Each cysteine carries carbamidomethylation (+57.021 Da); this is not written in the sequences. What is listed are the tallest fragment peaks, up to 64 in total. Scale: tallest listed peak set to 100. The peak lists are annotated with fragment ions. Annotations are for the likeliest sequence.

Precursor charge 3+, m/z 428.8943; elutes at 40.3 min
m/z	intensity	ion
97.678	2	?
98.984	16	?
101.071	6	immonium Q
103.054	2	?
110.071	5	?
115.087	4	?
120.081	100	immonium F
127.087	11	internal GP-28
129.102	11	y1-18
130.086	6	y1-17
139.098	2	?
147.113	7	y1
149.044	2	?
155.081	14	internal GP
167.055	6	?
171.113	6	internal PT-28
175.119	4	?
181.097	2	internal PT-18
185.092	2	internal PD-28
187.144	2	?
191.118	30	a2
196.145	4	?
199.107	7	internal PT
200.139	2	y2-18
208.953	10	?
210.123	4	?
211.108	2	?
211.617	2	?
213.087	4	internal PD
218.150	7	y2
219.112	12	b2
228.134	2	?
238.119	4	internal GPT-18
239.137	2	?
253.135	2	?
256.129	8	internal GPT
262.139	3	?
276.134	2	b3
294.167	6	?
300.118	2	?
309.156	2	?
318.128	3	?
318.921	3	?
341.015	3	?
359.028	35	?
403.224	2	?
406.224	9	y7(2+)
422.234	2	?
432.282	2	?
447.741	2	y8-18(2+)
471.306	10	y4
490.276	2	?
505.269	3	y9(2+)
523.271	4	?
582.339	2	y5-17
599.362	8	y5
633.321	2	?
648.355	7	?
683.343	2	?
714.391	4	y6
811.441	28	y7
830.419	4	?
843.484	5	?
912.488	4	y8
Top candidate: FAGPTPDQPRAK
ID confidence: 99%
PTMs: none | Precursor mass error: -0.9 ppm | Intensity explained: 66%

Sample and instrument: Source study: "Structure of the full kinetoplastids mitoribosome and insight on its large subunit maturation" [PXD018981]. The study covers Leishmania tarentolae and Trypanosoma cruzi cruzi. Enzyme: trypsin. Spectra from Q Exactive, fragmentation method HCD.